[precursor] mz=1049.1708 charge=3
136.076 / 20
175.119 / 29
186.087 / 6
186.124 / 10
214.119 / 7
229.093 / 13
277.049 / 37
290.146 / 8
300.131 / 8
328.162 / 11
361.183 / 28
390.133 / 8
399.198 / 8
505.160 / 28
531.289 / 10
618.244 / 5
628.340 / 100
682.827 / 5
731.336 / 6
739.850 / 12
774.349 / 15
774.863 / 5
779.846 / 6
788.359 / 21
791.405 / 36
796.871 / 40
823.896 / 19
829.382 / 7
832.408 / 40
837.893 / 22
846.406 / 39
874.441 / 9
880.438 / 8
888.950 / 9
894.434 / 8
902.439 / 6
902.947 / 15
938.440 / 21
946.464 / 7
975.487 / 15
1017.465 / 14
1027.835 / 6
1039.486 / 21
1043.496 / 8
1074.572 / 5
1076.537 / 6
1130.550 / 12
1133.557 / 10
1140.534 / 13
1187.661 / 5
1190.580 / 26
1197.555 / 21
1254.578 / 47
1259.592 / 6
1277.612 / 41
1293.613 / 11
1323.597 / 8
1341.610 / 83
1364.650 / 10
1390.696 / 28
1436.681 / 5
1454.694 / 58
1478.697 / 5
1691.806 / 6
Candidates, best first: unassigned
Precursor neutral mass: 3144.491 Da

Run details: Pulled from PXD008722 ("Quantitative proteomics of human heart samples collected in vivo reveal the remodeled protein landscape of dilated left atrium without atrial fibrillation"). Species: Homo sapiens. Enzyme: trypsin. Acquired on Q Exactive with HCD.